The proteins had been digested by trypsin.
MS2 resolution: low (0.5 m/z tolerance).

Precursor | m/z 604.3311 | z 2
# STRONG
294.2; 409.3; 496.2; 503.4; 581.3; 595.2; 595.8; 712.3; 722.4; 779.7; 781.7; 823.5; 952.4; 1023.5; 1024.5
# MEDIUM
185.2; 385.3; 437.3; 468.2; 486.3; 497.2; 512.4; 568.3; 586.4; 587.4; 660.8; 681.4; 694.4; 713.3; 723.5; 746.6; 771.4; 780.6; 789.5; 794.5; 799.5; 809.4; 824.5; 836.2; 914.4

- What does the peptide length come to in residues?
  Number of residues: 11.

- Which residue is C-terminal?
  Lysine (K).

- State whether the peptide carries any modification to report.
  No, nothing to report.

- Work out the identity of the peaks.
  y9 1023.5; p-H2O++ 595.2; y4 496.2; y7 823.5; y9 13C 1024.5; y6 722.4; b7 712.3; b6-H2O 581.3; y3 409.3; y8 952.4; y2 294.2; y7 13C 824.5; b9 914.4; b7-H2O 694.4; y4 13C 497.2; y9++ 512.4; b2 185.2; a8 771.4; b5 486.3; y6 13C 723.5; b5-H2O 468.2; b7 13C 713.3; b4 385.3; b8 799.5

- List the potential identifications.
  1) LAAETLLSDFK (0.99)

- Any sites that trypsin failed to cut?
  Zero.